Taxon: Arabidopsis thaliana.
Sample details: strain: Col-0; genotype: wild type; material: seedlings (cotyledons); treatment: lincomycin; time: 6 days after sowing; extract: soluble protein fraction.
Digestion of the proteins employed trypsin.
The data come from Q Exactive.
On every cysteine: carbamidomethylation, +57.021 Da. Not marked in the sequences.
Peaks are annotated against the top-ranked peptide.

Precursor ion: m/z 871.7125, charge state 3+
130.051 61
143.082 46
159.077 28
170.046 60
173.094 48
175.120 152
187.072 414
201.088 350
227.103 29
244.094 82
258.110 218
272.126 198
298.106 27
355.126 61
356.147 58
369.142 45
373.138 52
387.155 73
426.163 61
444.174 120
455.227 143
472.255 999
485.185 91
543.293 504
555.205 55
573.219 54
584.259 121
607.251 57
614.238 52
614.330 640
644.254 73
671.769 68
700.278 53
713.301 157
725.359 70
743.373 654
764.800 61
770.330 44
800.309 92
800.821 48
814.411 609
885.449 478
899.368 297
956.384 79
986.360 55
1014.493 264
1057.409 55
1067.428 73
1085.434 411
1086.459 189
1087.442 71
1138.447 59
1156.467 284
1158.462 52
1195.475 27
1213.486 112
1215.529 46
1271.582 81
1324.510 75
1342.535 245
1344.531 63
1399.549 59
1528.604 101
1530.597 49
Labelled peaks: internal-AA (143.082); internal-EG-CO (159.077); internal-EA-CO (173.094); y1 (175.120); internal-EG (187.072); internal-EA (201.088); internal-PE (227.103); internal-GEG (244.094); internal-GEA (258.110); internal-AEA (272.126); internal-PEE (356.147); internal-EGEG (373.138); internal-EGEA (387.155); y4-NH3 (455.227); y4 (472.255); y5 (543.293); b5 (584.259); internal-PEEEE (614.238); y6 (614.330); b6 (713.301); y7-H2O (725.359); y7 (743.373); b7 (770.330); y8 (814.411); y9 (885.449); b8 (899.368); b9 (956.384); y10 (1014.493); b10-H2O (1067.428); b10 (1085.434); b11 (1156.467); b12-H2O (1195.475); b12 (1213.486); y13 (1271.582); b13 (1342.535); b14 (1399.549); b15 (1528.604)
Top hit: VPEEEEGEGEAGEGEAEAAEAAPAER
Confidence in the match: 0.85
Next best: PVEEEEGEGEAGEGEAEAAEAAPAER, probability 0.15
Two adjacent residues could be the other way round.
PTMs: none
Elemental formula: C105H161N29O49
Mass error: +6.1 ppm
Explained intensity: 82%
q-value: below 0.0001
From protein: Proteasome subunit alpha type-1-A (PAF1, P34066)
Measured neutral mass: 2612.116 Da